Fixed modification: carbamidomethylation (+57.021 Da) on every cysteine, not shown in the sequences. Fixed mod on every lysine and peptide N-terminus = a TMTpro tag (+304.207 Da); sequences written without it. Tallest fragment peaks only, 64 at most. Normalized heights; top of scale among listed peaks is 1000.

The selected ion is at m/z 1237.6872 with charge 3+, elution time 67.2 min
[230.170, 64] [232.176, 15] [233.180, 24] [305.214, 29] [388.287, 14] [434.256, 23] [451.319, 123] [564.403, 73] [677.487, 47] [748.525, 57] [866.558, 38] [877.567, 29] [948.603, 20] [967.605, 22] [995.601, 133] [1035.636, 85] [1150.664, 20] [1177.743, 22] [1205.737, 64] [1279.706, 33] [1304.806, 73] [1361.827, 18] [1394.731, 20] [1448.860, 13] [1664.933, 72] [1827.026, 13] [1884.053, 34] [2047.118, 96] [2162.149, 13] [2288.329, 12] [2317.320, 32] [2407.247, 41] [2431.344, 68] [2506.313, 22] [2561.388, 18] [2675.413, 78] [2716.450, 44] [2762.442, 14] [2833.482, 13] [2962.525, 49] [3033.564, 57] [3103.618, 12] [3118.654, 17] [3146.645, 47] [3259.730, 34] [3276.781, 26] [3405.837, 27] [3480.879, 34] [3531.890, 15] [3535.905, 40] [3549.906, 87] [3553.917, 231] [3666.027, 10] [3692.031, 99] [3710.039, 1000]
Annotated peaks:
451.32,y1
564.40,y2
677.49,y3
748.53,y4
877.57,y5
948.60,y6
1035.64,y7
1150.66,y8
1279.71,y9
1394.73,y10
1827.03,y11
1884.05,y12
2047.12,y13
2162.15,y14
2407.25,y17
2506.31,y18
2716.45,y20
434.26,b1
866.56,b2
995.60,b3
1205.74,b5
1304.81,b6
1361.83,b7
1448.86,b8
1664.93,b10
2317.32,b13
2561.39,b15
967.61,a3
1177.74,a5
305.21,whole tag
Top hit: EKEPIVGSTDYGKDEDSAEALLK
Probability correct: 99%
Alternative assignments: none
Monoisotopic mass: 3710.0408 Da
Precursor error: -0.3 ppm
Bonds covered: 21 of 22
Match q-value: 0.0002
Order not shown by the fragments: P4-I5

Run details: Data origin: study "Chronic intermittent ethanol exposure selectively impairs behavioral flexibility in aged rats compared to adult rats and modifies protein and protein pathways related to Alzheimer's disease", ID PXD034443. Sample origin: Rattus norvegicus. Experimental condition: material: hippocampus; time: young adult (8 weeks old at start); tmt mix: ethanol gavage and water gavage rats; fraction: 21. Peptides were generated by digestion with trypsin. The measurements were made on Q Exactive HF.